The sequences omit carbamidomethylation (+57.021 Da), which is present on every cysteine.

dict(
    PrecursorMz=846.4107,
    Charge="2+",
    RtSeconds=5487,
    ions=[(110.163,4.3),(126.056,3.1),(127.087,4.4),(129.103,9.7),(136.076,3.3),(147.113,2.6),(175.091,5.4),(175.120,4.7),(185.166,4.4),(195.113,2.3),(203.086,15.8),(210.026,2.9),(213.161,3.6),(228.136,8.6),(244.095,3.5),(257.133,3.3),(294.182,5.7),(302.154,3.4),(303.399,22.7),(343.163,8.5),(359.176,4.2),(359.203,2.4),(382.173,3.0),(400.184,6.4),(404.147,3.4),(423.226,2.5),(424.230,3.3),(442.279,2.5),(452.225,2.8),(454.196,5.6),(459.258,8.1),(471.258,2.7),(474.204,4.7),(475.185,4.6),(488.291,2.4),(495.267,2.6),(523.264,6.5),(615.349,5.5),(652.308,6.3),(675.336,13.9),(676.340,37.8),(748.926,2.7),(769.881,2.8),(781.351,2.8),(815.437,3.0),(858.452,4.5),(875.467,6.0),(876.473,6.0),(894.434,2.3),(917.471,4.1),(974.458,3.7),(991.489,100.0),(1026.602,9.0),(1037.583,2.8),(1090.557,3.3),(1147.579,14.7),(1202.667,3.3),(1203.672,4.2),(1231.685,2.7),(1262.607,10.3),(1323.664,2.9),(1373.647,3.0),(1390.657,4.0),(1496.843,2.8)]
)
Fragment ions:
175.12 → y1
452.23 → y3
523.26 → y4
652.31 → y5
781.35 → y6
894.43 → y7
991.49 → y8
1090.56 → y9
1147.58 → y10
1262.61 → y11
1390.66 → y12
203.09 → b2
302.15 → b3
974.46 → y8-NH3
1373.65 → y12-NH3
175.09 → a2
228.14 → internal-VQ
244.10 → internal-QD
343.16 → internal-VQD
359.18 → internal-MVQ
400.18 → internal-VQDG
474.20 → internal-MVQD
136.08 → immonium Y
Call: AMVQDGVPIEEAYNR (99%)
PTMs: none
Molecular formula: C72H114N20O25S
Monoisotopic mass: 1690.7985 Da
Matched intensity: 50%
Bonds covered: 12 of 14
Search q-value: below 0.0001
Neutral mass: 1690.807 Da

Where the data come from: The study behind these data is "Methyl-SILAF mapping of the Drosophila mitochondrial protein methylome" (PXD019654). Source organism: Drosophila melanogaster. The protease used was trypsin. Precursors were fragmented using HCD.